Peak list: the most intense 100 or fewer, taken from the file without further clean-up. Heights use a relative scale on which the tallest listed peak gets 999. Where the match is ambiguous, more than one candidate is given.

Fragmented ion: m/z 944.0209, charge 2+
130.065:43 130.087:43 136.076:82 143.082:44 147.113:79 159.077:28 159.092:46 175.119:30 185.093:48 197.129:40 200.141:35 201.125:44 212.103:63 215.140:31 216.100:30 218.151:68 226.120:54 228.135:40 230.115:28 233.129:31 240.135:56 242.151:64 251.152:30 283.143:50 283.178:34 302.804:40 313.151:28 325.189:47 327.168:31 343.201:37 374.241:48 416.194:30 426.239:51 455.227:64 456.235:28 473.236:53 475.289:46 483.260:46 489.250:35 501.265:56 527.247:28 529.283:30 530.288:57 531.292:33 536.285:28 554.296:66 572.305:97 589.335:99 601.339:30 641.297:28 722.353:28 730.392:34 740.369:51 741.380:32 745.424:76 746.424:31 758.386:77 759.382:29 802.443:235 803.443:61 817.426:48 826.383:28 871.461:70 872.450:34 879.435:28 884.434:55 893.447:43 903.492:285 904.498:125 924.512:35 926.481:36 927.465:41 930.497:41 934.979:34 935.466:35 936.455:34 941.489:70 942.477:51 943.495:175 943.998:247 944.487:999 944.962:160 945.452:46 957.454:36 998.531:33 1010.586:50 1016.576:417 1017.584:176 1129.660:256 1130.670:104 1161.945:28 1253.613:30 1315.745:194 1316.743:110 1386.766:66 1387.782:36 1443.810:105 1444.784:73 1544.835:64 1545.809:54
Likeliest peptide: AAVTTGAWILTGGVNTGVAK - high
Modified residues: none
Calculated monoisotopic mass: 1886.0262 Da
Error: +0.6 ppm
Share of listed intensity explained: 51%
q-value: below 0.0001
From protein: Transient receptor potential cation channel subfamily M member 7 (Trpm7, Q923J1)
Organism: Mus musculus
Order taken from the database: G13-V14, G17-V18
Identified fragments: 130.087 = y1-NH3; 143.082 = b2; 147.113 = y1; 159.077 = TG internal; 159.092 = imm(W); 197.129 = LT-H2O internal; 200.141 = y2-H2O; 201.125 = y2-NH3; 212.103 = TGA-H2O internal; 215.140 = LT internal; 216.100 = NT internal; 218.151 = y2; 228.135 = GVA internal; 230.115 = TGA internal; 242.151 = b3; 325.189 = b4-H2O; 343.201 = b4; 374.241 = y4; 416.194 = TGAW internal; 426.239 = b5-H2O; 475.289 = y5; 483.260 = b6-H2O; 501.265 = b6; 554.296 = b7-H2O; 572.305 = b7; 589.335 = y6; 730.392 = a8; 740.369 = b8-H2O; 745.424 = y8; 746.424 = y8 M+1; 758.386 = b8; 802.443 = y9; 803.443 = y9 M+1; 871.461 = b9; 903.492 = y10; 904.498 = y10 M+1; 1016.576 = y11; 1017.584 = y11 M+1; 1129.660 = y12; 1130.670 = y12 M+1; 1315.745 = y13; 1316.743 = y13 M+1; 1386.766 = y14; 1443.810 = y15; 1544.835 = y16

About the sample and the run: The sample was prepared from Mus musculus. Sample details: strain: NRAS-mutated mouse melanoma cells; material: cultured melanoma cells; medium: HAM F-12 with 10% fetal bovine serum; extract: anti-ARAF immunoprecipitation, on-bead tryptic digest. Digest: trypsin. MS2 spectra: HCD, acquired on Q Exactive HF-X.